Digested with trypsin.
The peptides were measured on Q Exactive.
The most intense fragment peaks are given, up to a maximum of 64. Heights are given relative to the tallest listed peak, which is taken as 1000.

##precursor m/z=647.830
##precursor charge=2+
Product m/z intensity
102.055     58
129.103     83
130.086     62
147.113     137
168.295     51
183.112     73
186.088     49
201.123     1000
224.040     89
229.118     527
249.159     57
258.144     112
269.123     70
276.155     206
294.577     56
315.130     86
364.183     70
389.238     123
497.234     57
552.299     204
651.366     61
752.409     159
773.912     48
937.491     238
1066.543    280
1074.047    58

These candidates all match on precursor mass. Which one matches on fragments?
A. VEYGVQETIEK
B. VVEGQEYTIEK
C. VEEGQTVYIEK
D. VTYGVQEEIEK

C, namely VEEGQTVYIEK. The matched b and y ions number 5 for A, 3 for B, 9 for C and 5 for D.

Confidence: 99%
Interpreted peaks:
201.123 a2
229.118 b2
1066.543 y9
937.491 y8
276.155 y2
552.299 y4
752.409 y6
147.113 y1
389.238 y3
258.144 y2-H2O
315.130 internal-EGQ
129.103 y1-H2O
364.183 internal-TVY
130.086 y1-NH3
651.366 y5
102.055 immonium E
186.088 internal-GQ